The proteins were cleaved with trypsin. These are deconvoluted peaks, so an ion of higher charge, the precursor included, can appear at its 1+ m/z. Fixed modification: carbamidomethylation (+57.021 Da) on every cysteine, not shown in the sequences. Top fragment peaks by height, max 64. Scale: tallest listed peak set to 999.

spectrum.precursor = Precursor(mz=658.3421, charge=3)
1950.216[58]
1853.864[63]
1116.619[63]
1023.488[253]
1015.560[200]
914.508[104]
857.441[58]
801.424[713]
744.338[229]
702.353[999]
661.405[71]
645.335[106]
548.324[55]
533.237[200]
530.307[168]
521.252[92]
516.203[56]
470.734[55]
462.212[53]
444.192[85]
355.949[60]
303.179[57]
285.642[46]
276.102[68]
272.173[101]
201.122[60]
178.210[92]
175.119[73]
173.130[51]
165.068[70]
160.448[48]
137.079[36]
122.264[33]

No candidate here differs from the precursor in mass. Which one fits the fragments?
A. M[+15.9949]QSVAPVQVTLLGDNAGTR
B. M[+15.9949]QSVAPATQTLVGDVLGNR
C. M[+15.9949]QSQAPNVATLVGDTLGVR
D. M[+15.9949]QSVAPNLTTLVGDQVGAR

D
Count the b and y ions that match: 4 for A, 3 for B, 2 for C and 11 for D.

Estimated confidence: high, 99%
Peak annotations: 175.119 y(1) +R, 303.179 y(3) +GA, 530.307 y(5) +QV, 645.335 y(6) +D, 702.353 y(7) +G, 801.424 y(8) +V, 914.508 y(9) +L, 1015.560 y(10) +T, 276.102 b(2) +M[+15.9949]Q, 533.237 b(5) +SVA, 744.338 b(7) +PN, 444.192 b(4)-H2O